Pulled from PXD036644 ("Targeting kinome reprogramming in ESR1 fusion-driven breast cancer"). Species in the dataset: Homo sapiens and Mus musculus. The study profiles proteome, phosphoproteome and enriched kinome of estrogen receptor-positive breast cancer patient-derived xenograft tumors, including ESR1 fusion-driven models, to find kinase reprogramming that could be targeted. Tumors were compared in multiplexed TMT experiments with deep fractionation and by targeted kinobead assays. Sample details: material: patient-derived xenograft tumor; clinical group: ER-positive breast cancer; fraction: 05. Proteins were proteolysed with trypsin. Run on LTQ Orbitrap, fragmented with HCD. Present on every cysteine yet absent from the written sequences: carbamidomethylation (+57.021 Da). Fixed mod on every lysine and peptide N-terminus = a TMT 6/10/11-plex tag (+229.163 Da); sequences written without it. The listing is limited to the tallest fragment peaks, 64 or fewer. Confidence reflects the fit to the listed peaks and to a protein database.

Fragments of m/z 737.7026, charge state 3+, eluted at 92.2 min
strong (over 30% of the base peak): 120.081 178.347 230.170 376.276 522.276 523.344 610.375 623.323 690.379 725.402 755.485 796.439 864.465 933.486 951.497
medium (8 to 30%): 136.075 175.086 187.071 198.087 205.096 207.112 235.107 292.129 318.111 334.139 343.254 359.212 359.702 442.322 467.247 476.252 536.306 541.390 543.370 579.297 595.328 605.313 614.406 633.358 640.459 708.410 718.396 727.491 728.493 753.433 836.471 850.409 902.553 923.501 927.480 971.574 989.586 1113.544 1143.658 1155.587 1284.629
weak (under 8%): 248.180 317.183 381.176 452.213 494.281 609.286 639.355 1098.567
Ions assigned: immonium F = 120.081; immonium Y = 136.075; int(GE) = 187.071; int(FG) = 205.096; int(SF-28) = 207.112; whole tag = 230.170; int(SF) = 235.107; int(SFG) = 292.129; int(GEM) = 318.111; int(FGE) = 334.139; b1 = 359.212; y1 = 376.276; int(LQSF) = 476.252; a2 = 494.281; b2 = 522.276; y2 = 523.344; a3 = 595.328; b3-18 = 605.313; y3 = 610.375; b3 = 623.323; b4-18 = 718.396; y4 = 725.402; y5 = 796.439; a5 = 836.471; b5 = 864.465; a6 = 923.501; y6 = 927.480; b6-18 = 933.486; b6 = 951.497; b7 = 1098.567; y8 = 1113.544; b8 = 1155.587; b9 = 1284.629
Proposed peptide: EYTLQSFGEMADSFK, 0.99
Modified residues: only the fixed ones
Molecular formula: C94[13C]8H153N19[15N]2O31S
Theoretical neutral mass: 2210.0971 Da
Share of listed intensity explained: 69%
Cleavages seen: 13 of 14
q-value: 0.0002
Neutral mass: 2210.086 Da
Stretches of unproven order: L4-Q5